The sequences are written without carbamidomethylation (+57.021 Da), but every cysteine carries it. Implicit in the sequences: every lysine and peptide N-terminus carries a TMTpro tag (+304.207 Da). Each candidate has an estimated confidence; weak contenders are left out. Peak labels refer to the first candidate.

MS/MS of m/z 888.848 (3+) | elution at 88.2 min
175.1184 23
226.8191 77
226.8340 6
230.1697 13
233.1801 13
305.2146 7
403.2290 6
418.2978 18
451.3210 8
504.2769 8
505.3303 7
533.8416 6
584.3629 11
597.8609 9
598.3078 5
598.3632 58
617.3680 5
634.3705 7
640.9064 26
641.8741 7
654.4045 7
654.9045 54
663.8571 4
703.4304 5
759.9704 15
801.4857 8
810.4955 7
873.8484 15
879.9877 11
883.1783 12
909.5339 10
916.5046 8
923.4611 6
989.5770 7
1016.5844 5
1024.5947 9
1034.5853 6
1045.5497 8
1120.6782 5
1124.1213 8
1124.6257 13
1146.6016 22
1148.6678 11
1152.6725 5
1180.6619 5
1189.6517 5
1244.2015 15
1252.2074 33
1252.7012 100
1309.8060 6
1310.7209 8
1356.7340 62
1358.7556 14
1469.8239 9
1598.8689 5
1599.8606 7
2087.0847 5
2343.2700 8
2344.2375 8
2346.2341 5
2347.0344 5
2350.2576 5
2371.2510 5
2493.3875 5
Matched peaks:
175.1184	y1 +R
403.2290	y3 +ID
504.2769	y4 +T
617.3680	y5 +L
801.4857	y7 +LA
916.5046	y8 +S[Formyl]
1045.5497	y9 +E
1146.6016	y10 +T
1356.7340	y12 +PL
1469.8239	y13 +L
1598.8689	y14 +E
1124.1213	y17^2 +SEK
418.2978	b1 +L
505.3303	b2 +S
634.3705	b3 +E
533.8416	b4^2 +K
598.3632	b5^2 +E
654.9045	b6^2 +L
703.4304	b7^2 +P
759.9704	b8^2 +L
810.4955	b9^2 +T
1024.5947	b13^2
883.1783	precursor-17^3
305.2146	intact tag
1124.6257	y17^2 13C
1599.8606	y14 13C
Candidate: LSEKELPLTES[Formyl]LALTIDR
Conf.: 0.90
Monoisotopic mass: 2663.5242 Da | Explained intensity: 44% | Cleavages seen: 15 of 17 | Order taken from the database: L12-A13, I16-D17

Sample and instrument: The proteins had been digested by trypsin. Data were collected on Orbitrap Fusion Lumos.